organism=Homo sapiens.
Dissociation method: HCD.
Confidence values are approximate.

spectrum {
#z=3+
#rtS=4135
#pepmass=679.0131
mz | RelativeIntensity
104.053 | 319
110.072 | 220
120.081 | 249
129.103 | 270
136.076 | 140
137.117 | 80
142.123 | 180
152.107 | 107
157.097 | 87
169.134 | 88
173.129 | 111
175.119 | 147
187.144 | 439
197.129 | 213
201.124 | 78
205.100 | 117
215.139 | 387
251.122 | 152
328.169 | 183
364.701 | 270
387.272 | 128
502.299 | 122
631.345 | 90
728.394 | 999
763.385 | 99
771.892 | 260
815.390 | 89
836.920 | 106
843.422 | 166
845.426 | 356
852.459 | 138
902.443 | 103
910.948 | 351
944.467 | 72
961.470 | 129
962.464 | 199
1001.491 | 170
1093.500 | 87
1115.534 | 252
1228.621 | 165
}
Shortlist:
1. LTMFGEKLNGTDPEDVIR 99%
Modifications: none
Formula: C88H143N23O30S
Calculated monoisotopic mass: 2034.0092 Da
Measured neutral mass: 2034.017 Da
Residues the ladder does not order: G5-K7, V16-I17
Explained peaks: {"immonium M": 104.053, "immonium F": 120.081, "y1": 175.119, "a2": 187.144, "b2-H2O": 197.129, "b2": 215.139, "b3-H2O": 328.169, "y6^2+": 364.701, "y3": 387.272, "y4": 502.299, "y5": 631.345, "y6": 728.394, "y14-NH3^2+": 763.385, "y14^2+": 771.892, "y15-NH3^2+": 836.920, "y7": 843.422, "y15^2+": 845.426, "y16^2+": 910.948, "y8": 944.467, "y17^2+": 961.470, "y9": 1001.491, "y10": 1115.534, "y11": 1228.621}